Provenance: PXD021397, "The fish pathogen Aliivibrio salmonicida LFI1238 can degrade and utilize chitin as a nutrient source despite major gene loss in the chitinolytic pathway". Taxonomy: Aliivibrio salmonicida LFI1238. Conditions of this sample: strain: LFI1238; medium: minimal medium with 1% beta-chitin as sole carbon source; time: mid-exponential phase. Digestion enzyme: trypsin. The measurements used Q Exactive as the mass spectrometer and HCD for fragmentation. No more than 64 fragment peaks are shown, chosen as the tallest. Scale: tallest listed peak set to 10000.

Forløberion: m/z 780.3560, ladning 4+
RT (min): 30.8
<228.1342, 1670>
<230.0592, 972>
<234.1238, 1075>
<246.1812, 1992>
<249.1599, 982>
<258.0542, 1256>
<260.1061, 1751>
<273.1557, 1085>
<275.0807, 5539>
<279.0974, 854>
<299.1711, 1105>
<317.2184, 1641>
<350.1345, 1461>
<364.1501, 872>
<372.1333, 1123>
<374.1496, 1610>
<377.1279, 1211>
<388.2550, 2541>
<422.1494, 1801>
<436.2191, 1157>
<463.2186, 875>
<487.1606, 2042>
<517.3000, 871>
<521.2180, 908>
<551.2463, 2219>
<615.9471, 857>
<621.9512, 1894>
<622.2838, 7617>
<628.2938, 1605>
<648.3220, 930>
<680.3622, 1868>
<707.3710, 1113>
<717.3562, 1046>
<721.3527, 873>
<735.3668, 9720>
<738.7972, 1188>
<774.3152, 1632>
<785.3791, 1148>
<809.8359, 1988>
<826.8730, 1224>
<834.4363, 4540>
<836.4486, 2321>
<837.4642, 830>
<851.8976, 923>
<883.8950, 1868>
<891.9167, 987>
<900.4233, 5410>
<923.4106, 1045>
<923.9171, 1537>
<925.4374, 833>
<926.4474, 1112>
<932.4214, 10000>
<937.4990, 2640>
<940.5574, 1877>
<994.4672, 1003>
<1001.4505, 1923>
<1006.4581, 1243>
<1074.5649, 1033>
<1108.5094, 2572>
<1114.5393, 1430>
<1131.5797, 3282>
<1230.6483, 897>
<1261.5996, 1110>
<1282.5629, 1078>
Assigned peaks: y2 246.1812 | y3 317.2184 | y4 388.2550 | y5 517.3000 | y6 680.3622 | y8 836.4486 | y9 937.4990 | y10 1074.5649 | y11 1131.5797 | y12 1230.6483 | y15++ 826.8730 | y16++ 883.8950 | y17++ 932.4214 | y17+++ 621.9512 | b3 273.1557 | b4 436.2191 | b5 551.2463 | b6 622.2838 | b7 735.3668 | b8 834.4363 | b9 994.4672 | b10 1108.5094 | b11++ 628.2938 | y16-CH4SO++ 851.8976 | y17-CH4SO++ 900.4233 | y17-H2O++ 923.4106 | y17-NH3++ 923.9171 | b7-H2O 717.3562 | a7 707.3710 | int(VC(cam)) 260.1061 | int(C(cam)N) 275.0807 | int(YD) 279.0974 | int(YDA) 350.1345 | int(YEA) 364.1501 | int(PNC(cam)) 372.1333 | int(VC(cam)N) 374.1496 | int(C(cam)NF) 422.1494 | int(YDAI) 463.2186 | int(PNC(cam)D) 487.1606 | int(VC(cam)NF) 521.2180
Match: SGKYDAIVC(cam)NFPNC(cam)DM(ox)VGHTGVYEAAVK (secure)
Error: -1.5 ppm
Backbone bonds with an ion: 21 of 27
Species: Aliivibrio salmonicida
Order taken from the database: S1-K3, C14-M16, G21-V22, V27-K28
Likely co-fragmented peptide: GVAAFLSEHADDLSK (2+, m/z 780.39): b3 228.1342 | b4 299.1711 | y6 648.3220 | y7 785.3791 | y9 1001.4505 | y10 1114.5393 | y11 1261.5996